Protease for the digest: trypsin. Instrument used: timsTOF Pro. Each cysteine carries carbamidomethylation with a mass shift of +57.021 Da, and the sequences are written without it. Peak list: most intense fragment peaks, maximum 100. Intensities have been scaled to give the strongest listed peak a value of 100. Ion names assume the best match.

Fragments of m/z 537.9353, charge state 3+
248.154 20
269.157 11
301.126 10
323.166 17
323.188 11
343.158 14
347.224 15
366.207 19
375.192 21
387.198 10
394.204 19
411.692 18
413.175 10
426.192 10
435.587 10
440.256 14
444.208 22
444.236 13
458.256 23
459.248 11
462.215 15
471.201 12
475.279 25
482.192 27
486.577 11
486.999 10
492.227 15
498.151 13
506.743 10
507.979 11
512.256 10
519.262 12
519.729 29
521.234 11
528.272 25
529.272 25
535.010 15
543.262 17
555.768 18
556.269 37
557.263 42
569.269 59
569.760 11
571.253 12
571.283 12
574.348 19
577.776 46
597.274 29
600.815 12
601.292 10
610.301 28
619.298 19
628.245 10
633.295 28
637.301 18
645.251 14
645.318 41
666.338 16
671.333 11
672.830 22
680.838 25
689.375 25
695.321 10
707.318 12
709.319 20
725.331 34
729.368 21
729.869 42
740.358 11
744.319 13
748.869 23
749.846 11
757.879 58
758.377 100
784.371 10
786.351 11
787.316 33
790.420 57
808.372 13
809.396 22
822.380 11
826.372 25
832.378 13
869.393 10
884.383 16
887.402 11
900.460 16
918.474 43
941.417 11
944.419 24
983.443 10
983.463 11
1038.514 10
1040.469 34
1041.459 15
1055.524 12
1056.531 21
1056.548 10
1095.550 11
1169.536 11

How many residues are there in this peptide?
It contains 15 residues.

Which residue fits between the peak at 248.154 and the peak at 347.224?
A residue mass of 99.068, that of valine (V), matches the observed gap of 99.070.

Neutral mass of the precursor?
That works out to 1610.784 Da: (m/z − 1.00728) × 3.

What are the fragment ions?
| m/z | ion |
|---|---|
| 248.154 | y2 |
| 347.224 | y3 |
| 475.279 | y4 |
| 574.348 | y5 |
| 689.375 | y6 |
| 790.420 | y7 |
| 918.474 | y8 |
| 1055.524 | y9 |
| 528.272 | y9++ |
| 645.318 | y11++ |
| 680.838 | y12++ |
| 729.368 | y13++ |
| 486.577 | y13+++ |
| 757.879 | y14++ |
| 323.166 | b4 |
| 394.204 | b5 |
| 557.263 | b6 |
| 822.380 | b8 |
| 411.692 | b8++ |
| 462.215 | b9++ |
| 519.729 | b10++ |
| 569.269 | b11++ |
| 633.295 | b12++ |
| 458.256 | y4-NH3 |
| 387.198 | y7-NH3++ |
| 900.460 | y8-H2O |
| 1038.514 | y9-NH3 |
| 519.262 | y9-H2O++ |
| 601.292 | y10-NH3++ |
| 748.869 | y14-H2O++ |
| 366.207 | a5 |
| 529.272 | a6 |
| 343.158 | internal-DVQ |
| 482.192 | internal-HQTD |
| 758.377 | y14++ 13C |

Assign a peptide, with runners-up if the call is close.
PGPAAYHQTDVQVTK [99%]